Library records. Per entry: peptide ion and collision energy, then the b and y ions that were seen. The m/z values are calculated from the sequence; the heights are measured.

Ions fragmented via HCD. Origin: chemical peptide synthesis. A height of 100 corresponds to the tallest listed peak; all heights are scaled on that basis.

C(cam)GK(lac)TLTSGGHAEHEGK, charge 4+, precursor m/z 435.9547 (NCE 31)
- 147.113 (11) <y1>
- 167.092 (15) <y3++>
- 204.134 (34) <y2>
- 218.059 (1) <b2>
- 224.110 (5) <y6+++>
- 235.622 (4) <y4++>
- 333.177 (13) <y3>
- 335.661 (1) <y6++>
- 336.821 (12) <y10+++>
- 370.504 (16) <y11+++>
- 404.191 (34) <y7++>
- 408.199 (1) <y12+++>
- 410.697 (1) <b7++>
- 432.702 (13) <y8++>
- 461.212 (56) <y9++>
- 467.719 (1) <b9++>
- 470.236 (34) <y4>
- 504.728 (96) <y10++>
- 555.252 (100) <y11++>
- 599.278 (6) <y5>
- 611.794 (1) <y12++>
- 670.315 (23) <y6>
- 807.374 (1) <y7>
- 864.396 (1) <y8>
- 921.417 (5) <y9>
- 1008.449 (1) <y10>
- 1109.497 (1) <y11>

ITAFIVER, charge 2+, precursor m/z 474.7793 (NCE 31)
- 175.119 (30) <y1>
- 215.139 (27) <b2>
- 258.661 (1) <y4++>
- 286.176 (3) <b3>
- 304.162 (7) <y2>
- 332.195 (8) <y5++>
- 367.713 (1) <y6++>
- 403.230 (21) <y3>
- 433.245 (4) <b4>
- 516.314 (29) <y4>
- 546.329 (1) <b5>
- 663.382 (40) <y5>
- 734.420 (100) <y6>
- 835.467 (50) <y7>

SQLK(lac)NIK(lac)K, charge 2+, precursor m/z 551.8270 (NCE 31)
- 147.113 (40) <y1>
- 216.098 (100) <b2>
- 329.182 (19) <b3>
- 347.229 (34) <y2>
- 378.716 (1) <b6++>
- 387.740 (2) <y5++>
- 444.282 (18) <y6++>
- 460.313 (9) <y3>
- 478.774 (1) <b7++>
- 508.311 (2) <y7++>
- 529.298 (5) <b4>
- 574.356 (35) <y4>
- 643.341 (2) <b5>
- 756.425 (4) <b6>
- 774.472 (49) <y5>
- 887.556 (61) <y6>
- 956.541 (3) <b7>
- 1015.615 (1) <y7>

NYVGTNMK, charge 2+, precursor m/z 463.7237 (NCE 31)
- 147.113 (100) <y1>
- 275.636 (1) <y5++>
- 278.114 (24) <b2>
- 278.153 (6) <y2>
- 377.182 (8) <b3>
- 392.196 (8) <y3>
- 406.702 (1) <y7++>
- 493.244 (5) <y4>
- 535.251 (3) <b5>
- 550.265 (58) <y5>
- 649.334 (56) <y6>
- 812.397 (3) <y7>